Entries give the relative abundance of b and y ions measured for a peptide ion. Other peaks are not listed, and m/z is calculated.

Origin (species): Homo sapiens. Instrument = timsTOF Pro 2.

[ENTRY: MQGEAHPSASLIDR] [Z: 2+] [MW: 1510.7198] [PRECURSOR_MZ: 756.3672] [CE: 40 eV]
       peak mass/charge     int (%)       label
          1      317.13        64.1          b3
          2      446.17       100.0          b4
          3      516.31        83.0          y4
          4      654.27        58.2          b6
          5      751.32        49.7          b7
          6      761.42        57.5          y7
          7      858.47        85.0          y8
          8     1066.56        41.8         y10
          9     1252.63        30.1         y12
         10     1337.62        32.0         b13
END

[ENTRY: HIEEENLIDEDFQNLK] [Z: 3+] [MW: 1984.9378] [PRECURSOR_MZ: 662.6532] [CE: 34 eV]
       peak mass/charge     int (%)       label
          1      325.19        78.2      y5(2+)
          2      447.22        62.6      y7(2+)
          3      502.30        37.8          y4
          4      509.24        56.0          b4
          5      638.28        67.1          b5
          6      649.37        36.0          y5
          7      752.32        82.7          b6
          8      764.39        36.5          y6
          9      865.41        38.7          b7
         10      868.40        24.9     y14(2+)
         11      893.44        18.2          y7
         12      978.49        63.1          b8
         13     1008.46       100.0          y8
         14     1121.55        43.1          y9
         15     1337.59        12.4         b11
END

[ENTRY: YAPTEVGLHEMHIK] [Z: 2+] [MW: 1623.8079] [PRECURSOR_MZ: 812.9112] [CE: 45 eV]
       peak mass/charge     int (%)       label
          1      235.11         9.6          b2
          2      260.20         8.0          y2
          3      332.16        12.0          b3
          4      397.26        42.1          y3
          5      433.21         9.7          b4
          6      528.30        36.3          y4
          7      562.25        11.0          b5
          8      657.34        41.4          y5
          9      661.32        16.6          b6
         10      718.34         3.5          b7
         11      794.40        70.8          y6
         12      831.42        10.6          b8
         13      907.48         6.2          y7
         14      964.50       100.0          y8
         15      968.48         7.6          b9
         16     1063.57        43.6          y9
         17     1097.53         4.7         b10
         18     1192.61        20.1         y10
         19     1228.57         7.0         b11
         20     1293.66        11.4         y11
         21     1365.63         2.3         b12
         22     1390.71        13.6         y12
         23     1461.75         4.3         y13
END

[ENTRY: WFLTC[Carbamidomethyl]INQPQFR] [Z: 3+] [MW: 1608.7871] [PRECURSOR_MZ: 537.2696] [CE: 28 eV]
       peak mass/charge     int (%)       label
          1      274.15        82.6      y4(2+)
          2      334.15        48.3          b2
          3      450.25        21.9          y3
          4      547.30       100.0          y4
          5      548.29        96.0          b4
          6      675.36        68.6          y5
          7      708.32        37.1          b5
          8      789.40        53.4          y6
          9      821.40        39.3          b6
         10      935.44        37.6          b7
         11     1063.50        18.5          b8
END